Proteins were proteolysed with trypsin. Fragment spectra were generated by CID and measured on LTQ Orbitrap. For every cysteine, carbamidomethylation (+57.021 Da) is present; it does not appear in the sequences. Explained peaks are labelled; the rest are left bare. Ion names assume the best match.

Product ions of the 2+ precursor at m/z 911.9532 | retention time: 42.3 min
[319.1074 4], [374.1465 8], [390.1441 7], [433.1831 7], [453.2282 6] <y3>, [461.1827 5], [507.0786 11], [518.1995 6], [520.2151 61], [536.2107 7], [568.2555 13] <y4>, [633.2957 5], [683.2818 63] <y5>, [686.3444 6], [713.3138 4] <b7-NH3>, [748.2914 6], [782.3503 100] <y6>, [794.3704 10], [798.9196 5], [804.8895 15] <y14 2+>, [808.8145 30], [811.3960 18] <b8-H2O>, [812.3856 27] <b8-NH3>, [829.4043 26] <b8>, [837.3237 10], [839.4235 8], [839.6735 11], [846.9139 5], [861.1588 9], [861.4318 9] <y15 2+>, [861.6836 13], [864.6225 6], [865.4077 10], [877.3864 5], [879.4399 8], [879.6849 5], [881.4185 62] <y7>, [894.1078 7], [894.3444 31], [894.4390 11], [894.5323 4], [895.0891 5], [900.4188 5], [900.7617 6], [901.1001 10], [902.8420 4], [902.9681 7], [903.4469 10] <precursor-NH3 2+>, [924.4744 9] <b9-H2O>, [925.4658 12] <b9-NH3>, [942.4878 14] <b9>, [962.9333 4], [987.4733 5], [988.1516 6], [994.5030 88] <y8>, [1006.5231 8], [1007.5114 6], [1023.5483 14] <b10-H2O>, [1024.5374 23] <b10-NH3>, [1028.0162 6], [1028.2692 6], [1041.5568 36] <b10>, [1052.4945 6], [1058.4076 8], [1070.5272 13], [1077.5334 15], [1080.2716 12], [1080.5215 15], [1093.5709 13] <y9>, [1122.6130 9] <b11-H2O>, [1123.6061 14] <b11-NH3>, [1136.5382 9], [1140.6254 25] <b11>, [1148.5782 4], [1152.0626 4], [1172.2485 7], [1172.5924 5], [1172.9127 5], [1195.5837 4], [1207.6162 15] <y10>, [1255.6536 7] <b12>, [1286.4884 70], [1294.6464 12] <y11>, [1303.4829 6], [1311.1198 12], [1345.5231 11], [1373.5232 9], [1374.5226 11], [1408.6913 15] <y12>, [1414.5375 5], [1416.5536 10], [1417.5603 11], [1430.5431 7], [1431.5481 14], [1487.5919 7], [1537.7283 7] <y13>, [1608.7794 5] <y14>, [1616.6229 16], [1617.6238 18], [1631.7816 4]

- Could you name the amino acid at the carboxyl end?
  R, arginine.

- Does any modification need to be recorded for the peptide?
  Negative.

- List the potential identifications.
  #1 TLAENSNVLVVDDFMR: confident, 99%